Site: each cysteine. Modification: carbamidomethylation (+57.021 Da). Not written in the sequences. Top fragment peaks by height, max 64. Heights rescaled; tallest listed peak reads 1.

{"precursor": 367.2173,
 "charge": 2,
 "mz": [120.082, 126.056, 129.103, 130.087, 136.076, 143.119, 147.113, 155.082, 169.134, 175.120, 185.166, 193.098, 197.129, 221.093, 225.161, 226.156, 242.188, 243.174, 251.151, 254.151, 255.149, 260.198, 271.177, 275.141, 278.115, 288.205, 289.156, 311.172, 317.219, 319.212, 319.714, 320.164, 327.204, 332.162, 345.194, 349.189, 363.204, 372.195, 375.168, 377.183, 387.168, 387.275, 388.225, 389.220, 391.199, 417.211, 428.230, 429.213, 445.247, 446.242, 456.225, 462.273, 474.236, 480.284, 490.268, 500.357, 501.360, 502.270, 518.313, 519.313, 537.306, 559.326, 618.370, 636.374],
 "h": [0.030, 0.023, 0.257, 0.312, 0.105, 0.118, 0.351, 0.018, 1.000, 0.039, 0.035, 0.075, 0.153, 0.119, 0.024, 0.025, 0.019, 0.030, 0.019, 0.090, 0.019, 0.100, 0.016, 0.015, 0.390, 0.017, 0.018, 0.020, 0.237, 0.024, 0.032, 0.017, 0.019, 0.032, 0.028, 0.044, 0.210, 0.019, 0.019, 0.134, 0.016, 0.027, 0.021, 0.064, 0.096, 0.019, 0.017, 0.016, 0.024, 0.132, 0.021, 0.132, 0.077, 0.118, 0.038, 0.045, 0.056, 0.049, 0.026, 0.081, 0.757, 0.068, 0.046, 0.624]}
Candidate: VPGYAVK
Probability correct: 60%
Competing matches: PVGYAVK, probability 30%
Neutral mass: 732.420 Da
Peak assignments for the leading candidate:
y1-H2O	129.103
y1-NH3	130.087
immonium Y	136.076
y1	147.113
internal PG	155.082
a2	169.134
internal GY-CO	193.098
b2	197.129
internal GY	221.093
a3	226.156
b3	254.151
y3	317.219
a4	389.220
internal GYAV	391.199
b4	417.211
y4-H2O	462.273
y4	480.284
y5	537.306

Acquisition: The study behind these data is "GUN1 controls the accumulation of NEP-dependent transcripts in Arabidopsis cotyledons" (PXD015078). The sample was taken from Arabidopsis thaliana. The digest was prepared with trypsin. Analysis was carried out on Q Exactive.